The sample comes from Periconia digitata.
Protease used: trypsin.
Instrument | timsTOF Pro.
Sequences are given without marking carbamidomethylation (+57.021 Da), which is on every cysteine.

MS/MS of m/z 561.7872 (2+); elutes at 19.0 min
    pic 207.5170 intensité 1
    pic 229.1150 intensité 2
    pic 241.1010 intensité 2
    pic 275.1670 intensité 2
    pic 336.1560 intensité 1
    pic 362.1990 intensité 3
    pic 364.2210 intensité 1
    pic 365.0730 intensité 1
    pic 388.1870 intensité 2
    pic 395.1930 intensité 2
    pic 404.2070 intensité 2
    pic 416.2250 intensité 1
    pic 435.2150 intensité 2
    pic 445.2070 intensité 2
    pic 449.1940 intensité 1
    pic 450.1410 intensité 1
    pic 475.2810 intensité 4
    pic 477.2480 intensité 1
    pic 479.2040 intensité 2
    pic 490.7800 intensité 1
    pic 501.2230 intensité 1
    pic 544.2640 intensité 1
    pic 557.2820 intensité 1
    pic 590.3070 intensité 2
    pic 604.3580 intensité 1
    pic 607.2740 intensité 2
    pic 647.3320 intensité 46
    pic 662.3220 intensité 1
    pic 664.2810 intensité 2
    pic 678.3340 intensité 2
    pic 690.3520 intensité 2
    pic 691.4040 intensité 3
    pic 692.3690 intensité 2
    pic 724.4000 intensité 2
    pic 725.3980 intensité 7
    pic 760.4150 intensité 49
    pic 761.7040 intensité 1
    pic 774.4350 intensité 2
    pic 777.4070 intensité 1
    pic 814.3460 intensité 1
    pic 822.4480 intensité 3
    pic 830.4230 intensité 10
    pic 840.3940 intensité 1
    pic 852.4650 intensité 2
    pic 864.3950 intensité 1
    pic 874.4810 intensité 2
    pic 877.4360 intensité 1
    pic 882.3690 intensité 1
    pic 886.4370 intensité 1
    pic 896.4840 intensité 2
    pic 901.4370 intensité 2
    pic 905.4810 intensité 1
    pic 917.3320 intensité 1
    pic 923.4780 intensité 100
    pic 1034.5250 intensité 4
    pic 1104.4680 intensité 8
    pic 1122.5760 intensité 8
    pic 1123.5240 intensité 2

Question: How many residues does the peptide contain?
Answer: The peptide has 11 residues.

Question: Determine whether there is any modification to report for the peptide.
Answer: No modifications to list.

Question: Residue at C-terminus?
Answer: K (lysine).

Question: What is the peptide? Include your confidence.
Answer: AQYLGDISAGK
Estimated probability: 99%
Alternatives: none in contention

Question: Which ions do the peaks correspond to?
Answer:
229.1150  internal-DI
275.1670  y3
362.1990  y4
449.1940  internal-YLGD
475.2810  y5
590.3070  y6
647.3320  y7
760.4150  y8
901.4370  b9-H2O
905.4810  y9-H2O
923.4780  y9
1034.5250  y10-NH3

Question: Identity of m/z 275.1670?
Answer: At m/z 275.1670 the ion is y3, which denotes the last 3 residues (AGK), charge 1+.

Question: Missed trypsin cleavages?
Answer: None were missed.

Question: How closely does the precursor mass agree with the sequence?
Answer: We calculate m/z 561.7931, so the error is -10.5 ppm.

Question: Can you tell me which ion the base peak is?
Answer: Peak at m/z 923.4780, assigned y9: the last 9 residues (YLGDISAGK), charge 1+.